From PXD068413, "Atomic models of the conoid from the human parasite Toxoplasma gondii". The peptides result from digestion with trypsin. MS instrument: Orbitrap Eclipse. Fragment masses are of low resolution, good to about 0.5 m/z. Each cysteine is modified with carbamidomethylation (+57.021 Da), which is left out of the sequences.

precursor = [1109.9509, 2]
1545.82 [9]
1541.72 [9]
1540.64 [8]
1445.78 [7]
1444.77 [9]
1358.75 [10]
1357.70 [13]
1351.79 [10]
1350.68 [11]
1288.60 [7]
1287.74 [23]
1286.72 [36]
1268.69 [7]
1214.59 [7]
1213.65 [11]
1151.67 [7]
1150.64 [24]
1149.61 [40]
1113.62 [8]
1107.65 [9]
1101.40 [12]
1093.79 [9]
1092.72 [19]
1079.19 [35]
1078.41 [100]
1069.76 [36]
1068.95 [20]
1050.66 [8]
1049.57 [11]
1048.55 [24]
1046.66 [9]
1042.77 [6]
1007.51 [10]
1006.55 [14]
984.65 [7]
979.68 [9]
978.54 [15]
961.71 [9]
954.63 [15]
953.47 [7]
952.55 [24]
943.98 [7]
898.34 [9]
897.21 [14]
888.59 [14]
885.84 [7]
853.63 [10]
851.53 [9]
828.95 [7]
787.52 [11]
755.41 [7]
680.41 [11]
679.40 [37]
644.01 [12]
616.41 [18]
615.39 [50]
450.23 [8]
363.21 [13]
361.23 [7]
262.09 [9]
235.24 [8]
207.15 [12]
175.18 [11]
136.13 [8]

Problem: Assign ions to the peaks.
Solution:
* 175.18 = y1
* 361.23 = y3
* 679.40 = y7
* 952.55 = y10
* 1213.65 = y12
* 1350.68 = y13
* 235.24 = b2
* 363.21 = b3
* 450.23 = b4
* 1006.55 = b9
* 1107.65 = b10
* 1540.64 = b14
* 207.15 = a2
* 978.54 = a9
* 851.53 = y9 or b8-H2O
* 136.13 = immonium Y
* 680.41 = y7 isotope
* 953.47 = y10 isotope
* 1007.51 = b9 isotope
* 1214.59 = y12 isotope
* 1351.79 = y13 isotope
* 1541.72 = b14 isotope

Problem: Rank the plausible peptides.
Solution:
* AYQSCTSAHTCTGDGGGM[Oxidation]VSR - 99%

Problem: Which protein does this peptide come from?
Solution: Succinate dehydrogenase [ubiquinone] flavoprotein subunit, mitochondrial (TGME49_215590, A0A125YI83), residues 278 to 298.

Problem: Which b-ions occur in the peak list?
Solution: b2, b3, b4, b9, b10 and b14.